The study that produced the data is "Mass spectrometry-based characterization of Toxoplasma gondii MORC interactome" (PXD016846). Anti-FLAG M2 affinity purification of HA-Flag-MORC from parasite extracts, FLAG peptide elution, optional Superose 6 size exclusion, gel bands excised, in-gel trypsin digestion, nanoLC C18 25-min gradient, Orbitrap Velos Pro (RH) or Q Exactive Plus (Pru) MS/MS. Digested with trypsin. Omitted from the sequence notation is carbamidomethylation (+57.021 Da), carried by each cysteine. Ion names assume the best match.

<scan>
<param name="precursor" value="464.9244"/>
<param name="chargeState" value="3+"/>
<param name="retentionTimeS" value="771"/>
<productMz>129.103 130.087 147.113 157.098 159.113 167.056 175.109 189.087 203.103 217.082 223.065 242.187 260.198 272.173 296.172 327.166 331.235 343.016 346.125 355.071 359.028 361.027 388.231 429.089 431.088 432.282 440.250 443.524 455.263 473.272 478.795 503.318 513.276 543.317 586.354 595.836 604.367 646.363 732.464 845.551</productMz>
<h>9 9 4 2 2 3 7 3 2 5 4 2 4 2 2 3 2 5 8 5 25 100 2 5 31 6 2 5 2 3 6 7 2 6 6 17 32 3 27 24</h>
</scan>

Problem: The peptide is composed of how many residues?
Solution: A total of 13 residues.

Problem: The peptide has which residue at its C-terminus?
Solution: Residue: lysine (K).

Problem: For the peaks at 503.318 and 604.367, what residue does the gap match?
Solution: The difference is 101.049, which corresponds to threonine (T), residue mass 101.048.

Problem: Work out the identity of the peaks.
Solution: 147.113 = y1, 260.198 = y2, 331.235 = y3, 432.282 = y4, 503.318 = y5, 604.367 = y6, 732.464 = y7, 845.551 = y8, 595.836 = y11(2+), 646.363 = y12(2+), 203.103 = b2, 129.103 = y1-H2O, 130.087 = y1-NH3, 242.187 = y2-H2O, 586.354 = y6-H2O, 478.795 = y9-H2O(2+), 543.317 = y10-H2O(2+), 175.109 = a2, 189.087 = internal-TS, 217.082 = internal-SE, 346.125 = internal-SEE

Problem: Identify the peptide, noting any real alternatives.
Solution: TTSEELKTATALK
Probability correct: 0.99